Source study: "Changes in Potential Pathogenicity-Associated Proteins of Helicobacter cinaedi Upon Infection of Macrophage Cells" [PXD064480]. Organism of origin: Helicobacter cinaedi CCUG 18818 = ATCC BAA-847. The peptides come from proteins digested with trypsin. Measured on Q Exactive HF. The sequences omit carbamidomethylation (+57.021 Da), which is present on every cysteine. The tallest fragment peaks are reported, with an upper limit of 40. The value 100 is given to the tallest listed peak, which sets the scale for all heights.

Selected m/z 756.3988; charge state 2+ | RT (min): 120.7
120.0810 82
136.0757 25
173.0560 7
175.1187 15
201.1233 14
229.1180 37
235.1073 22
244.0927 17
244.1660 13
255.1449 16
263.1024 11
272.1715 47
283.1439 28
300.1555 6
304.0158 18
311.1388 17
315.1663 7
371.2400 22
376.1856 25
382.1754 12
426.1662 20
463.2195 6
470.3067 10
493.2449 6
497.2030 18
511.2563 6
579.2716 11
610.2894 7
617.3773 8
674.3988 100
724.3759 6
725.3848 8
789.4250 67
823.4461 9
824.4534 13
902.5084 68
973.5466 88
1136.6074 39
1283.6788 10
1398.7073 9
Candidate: IDFYALDGFVVPR
Posterior probability: 99%
Modified residues: none | Monoisotopic mass: 1510.7820 Da | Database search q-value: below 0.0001 | Neutral mass: 1510.783 Da | Order taken from the database: none
Assigned peaks:
120.0810	Imm-F
136.0757	Imm-Y
173.0560	internal-DG
175.1187	y1
201.1233	a2
229.1180	b2
235.1073	internal-YA
255.1449	y2-NH3
263.1024	internal-DF
272.1715	y2
283.1439	internal-FY-CO
300.1555	internal-ALD
311.1388	internal-FY
371.2400	y3
376.1856	b3
382.1754	internal-FYA
426.1662	internal-DFY
463.2195	internal-YALD
470.3067	y4
497.2030	internal-DFYA
610.2894	b5
617.3773	y5
674.3988	y6
789.4250	y7
902.5084	y8
973.5466	y9
1136.6074	y10
1283.6788	y11
1398.7073	y12